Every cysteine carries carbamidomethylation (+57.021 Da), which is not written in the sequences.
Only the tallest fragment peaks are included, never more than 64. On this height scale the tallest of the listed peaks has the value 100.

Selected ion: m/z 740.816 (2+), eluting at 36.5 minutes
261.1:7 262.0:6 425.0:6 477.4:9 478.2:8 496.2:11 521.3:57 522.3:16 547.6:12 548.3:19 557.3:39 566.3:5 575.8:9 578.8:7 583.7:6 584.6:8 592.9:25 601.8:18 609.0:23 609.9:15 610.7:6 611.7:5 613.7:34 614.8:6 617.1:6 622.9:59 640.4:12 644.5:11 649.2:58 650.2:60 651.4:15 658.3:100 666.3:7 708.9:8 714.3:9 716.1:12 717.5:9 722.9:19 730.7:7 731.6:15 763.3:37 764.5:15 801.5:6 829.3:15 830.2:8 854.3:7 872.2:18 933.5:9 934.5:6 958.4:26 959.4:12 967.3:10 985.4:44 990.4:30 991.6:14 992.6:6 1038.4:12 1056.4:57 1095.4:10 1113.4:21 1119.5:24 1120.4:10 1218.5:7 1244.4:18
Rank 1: EDM[Oxidation]HNASALAGMAF (prob. 0.99)
Modified residues: oxidation on M3
Formula: C61H93N17O22S2
Organism: Acetobacterium wieringae
Precursor neutral mass: 1479.617 Da
Cleavage: one end was not made by the enzyme
Annotation:
425.0 y4
496.2 y5 +A
714.3 b6
801.5 b7 +S
872.2 b8 +A
985.4 b9 +L
1056.4 b10 +A
1113.4 b11 +G
557.3 b11²⁺
1244.4 b12 +M
622.9 b12²⁺
658.3 b13²⁺ +A
1218.5 y12-H2O
854.3 b8-H2O
967.3 b9-H2O
1038.4 b10-H2O
1095.4 b11-H2O
731.6 precursor-H2O²⁺

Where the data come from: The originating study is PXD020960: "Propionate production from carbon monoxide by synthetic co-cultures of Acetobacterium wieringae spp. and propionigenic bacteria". Species listed for the study: Acetobacterium wieringae and Anaerotignum neopropionicum DSM 3847. Recorded for this sample: strain: Acetobacterium wieringae strain JM + Anaerotignum neopropionicum DSM 3847; material: cell pellet; treatment: carbon monoxide with 20 mM acetate; medium: basal medium with 1 mM formate, 0.1 g/L yeast extract, 20 mM acetate, CO/N2/CO2 (50:30:20) headspace; time: day 15; extract: SDS lysate, in-gel trypsin digest; fraction: gel slice 2. Digestion: trypsin. Peptides were fragmented with CID and the spectra were recorded on LTQ Orbitrap. Expect fragment mass errors of up to 0.5 m/z.